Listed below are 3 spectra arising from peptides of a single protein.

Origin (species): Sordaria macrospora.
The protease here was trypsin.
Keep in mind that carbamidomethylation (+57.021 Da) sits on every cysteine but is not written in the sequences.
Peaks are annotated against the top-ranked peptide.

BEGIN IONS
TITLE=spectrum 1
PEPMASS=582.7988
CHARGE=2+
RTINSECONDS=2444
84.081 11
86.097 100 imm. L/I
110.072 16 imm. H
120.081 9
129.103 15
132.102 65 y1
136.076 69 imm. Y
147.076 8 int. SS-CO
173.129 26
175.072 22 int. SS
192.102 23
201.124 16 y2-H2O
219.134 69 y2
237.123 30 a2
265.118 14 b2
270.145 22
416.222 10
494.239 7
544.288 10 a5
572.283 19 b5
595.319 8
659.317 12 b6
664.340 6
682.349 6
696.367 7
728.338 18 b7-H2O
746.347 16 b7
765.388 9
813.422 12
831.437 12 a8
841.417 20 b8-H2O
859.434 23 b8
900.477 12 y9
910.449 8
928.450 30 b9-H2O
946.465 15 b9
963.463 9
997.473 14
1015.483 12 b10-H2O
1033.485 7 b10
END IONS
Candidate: YTGLHSSLSSL - 99%

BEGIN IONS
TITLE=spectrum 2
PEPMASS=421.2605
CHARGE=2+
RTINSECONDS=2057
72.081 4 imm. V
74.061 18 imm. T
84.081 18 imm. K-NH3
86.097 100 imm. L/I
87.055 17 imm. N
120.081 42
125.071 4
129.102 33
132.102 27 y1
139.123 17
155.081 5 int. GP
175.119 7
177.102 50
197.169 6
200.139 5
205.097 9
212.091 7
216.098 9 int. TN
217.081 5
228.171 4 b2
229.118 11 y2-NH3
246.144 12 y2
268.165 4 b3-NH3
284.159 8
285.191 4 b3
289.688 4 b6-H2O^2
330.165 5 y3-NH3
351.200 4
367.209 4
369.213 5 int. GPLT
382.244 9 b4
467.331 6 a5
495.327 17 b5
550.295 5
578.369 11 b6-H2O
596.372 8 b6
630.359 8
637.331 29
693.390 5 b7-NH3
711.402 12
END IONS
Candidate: KVGPLTNL - 99%

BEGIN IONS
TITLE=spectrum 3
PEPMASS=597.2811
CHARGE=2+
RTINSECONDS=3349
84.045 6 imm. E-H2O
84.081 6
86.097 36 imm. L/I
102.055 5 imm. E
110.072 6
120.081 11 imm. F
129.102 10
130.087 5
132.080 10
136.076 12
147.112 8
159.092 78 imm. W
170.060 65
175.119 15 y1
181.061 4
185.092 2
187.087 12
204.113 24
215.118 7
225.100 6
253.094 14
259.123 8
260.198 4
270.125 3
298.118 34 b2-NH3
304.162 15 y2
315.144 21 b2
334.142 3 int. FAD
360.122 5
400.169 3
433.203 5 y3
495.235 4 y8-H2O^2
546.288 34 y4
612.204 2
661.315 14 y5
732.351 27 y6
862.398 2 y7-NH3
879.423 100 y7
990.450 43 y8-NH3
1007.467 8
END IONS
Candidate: WQFADLEER - 99%

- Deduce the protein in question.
  NIPSNAP domain-containing protein (SMACR_09107, A0A8S8ZKG7).

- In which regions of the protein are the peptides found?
  KVGPLTNL (86-93), YTGLHSSLSSL (181-191), WQFADLEER (284-292).

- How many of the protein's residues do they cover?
  They account for 28 of the protein's 333 residues (8%).